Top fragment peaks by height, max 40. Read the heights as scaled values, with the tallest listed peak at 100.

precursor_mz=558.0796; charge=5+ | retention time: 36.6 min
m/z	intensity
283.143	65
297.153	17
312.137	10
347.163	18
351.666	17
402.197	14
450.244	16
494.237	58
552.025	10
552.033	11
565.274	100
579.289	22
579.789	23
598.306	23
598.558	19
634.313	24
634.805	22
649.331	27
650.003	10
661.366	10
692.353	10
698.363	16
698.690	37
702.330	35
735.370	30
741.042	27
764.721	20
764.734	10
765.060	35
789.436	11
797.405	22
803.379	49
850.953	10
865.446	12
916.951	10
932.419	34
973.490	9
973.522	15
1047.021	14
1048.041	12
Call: YFSPAQFLYRIDQPKETHAFGRD (prob. 99%)
Modifications: none
Molecular formula: C129H184N34O36
Monoisotopic mass: 2785.3612 Da
Bond coverage: 12 of 22
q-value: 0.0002
Residues whose order the peaks leave open: Y1-P4, Y9-Q13, P14-K15, G21-D23
Annotated peaks:
283.143	65	y5^2
297.153	17	int. PAQ
312.137	10	?
347.163	18	y3
351.666	17	y6^2
402.197	14	y7^2
450.244	16	?
494.237	58	y4
552.025	10	?
552.033	11	?
565.274	100	y5
579.289	22	y10^2
579.789	23	y10^2 M+1
598.306	23	?
598.558	19	?
634.313	24	y11-18^2
634.805	22	y11-17^2
649.331	27	y16^3
650.003	10	?
661.366	10	?
692.353	10	?
698.363	16	y17^3
698.690	37	?
702.330	35	y6
735.370	30	?
741.042	27	y18^3
764.721	20	y19^3
764.734	10	?
765.060	35	b19^3
789.436	11	?
797.405	22	?
803.379	49	y7
850.953	10	?
865.446	12	?
916.951	10	y15^2
932.419	34	y8
973.490	9	y16^2
973.522	15	?
1047.021	14	y17^2
1048.041	12	?

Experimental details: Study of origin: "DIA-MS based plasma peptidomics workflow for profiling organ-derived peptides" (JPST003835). Material from Mus musculus was analysed. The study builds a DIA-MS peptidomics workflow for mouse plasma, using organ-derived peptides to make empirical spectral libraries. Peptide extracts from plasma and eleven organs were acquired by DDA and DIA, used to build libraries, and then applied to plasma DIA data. Recorded for this sample: material: kidney; extract: endogenous peptide extract. Digestion enzyme: none used. MS/MS acquired on timsTOF HT.